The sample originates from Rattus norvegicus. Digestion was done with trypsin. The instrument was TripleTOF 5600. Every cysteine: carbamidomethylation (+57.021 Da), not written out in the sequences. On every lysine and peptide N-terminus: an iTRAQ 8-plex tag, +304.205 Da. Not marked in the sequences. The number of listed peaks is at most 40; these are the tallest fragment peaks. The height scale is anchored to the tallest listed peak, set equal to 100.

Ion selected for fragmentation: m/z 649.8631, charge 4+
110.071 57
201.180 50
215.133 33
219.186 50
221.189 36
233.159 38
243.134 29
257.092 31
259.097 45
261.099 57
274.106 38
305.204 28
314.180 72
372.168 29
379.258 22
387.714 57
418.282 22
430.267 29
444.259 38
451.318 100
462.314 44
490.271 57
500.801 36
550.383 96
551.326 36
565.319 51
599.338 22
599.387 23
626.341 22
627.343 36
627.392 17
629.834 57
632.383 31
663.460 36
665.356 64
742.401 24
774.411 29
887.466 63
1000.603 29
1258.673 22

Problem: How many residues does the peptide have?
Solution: 18 residues long.

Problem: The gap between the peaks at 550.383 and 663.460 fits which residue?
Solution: The gap comes to 113.077. The residue that fits is leucine or isoleucine (L/I), residue mass 113.084.

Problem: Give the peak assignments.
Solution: imm. H at 110.071, internal LE at 243.134, b3++ at 314.180, b4++ at 387.714, b5++ at 444.259, y1 at 451.318, b6++ at 500.801, y2 at 550.383, b7++ at 565.319, b3 at 627.343, b8++ at 629.834, y3 at 663.460, b9++ at 665.356, b4 at 774.411, b6 at 1000.603, b8 at 1258.673

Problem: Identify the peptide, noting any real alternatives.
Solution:
#1 GQHFILEEAITGDFALVK	confident, 99%

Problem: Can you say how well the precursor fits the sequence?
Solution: A theoretical m/z of 649.8703 puts the error at -11.1 ppm.